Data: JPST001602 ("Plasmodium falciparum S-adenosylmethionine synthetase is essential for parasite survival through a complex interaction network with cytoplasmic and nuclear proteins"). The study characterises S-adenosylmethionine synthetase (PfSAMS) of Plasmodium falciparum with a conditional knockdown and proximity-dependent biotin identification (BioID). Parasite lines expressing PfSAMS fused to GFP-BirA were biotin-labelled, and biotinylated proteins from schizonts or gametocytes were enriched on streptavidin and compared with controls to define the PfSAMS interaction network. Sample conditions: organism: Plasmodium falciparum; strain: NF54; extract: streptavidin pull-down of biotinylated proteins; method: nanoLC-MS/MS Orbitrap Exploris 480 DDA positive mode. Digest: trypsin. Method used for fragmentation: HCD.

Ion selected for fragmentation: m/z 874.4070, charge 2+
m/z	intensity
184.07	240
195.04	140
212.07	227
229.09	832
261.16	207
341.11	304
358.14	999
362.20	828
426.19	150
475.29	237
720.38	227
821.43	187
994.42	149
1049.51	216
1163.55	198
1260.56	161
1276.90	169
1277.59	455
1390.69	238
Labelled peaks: 358.14 [b3]; 229.09 [b2]; 362.20 [y3]; 1277.59 [y11]; 341.11 [b3-NH3]; 1390.69 [y12]; 475.29 [y4]; 212.07 [b2-NH3]; 720.38 [y6]; 1049.51 [y9]; 261.16 [y2]; 1163.55 [y10]; 821.43 [y7]; 1260.56 [y11-NH3]
Top hit: NNELNNNNTNMITNK
Confidence: 99%
Modifications: none
Molecular formula: C68H114N24O28S
Calculated monoisotopic mass: 1746.7955 Da
Backbone bonds with an ion: 10 of 14
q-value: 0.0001
Precursor neutral mass: 1746.799 Da
Residues whose order the peaks leave open: N10-M11, N14-K15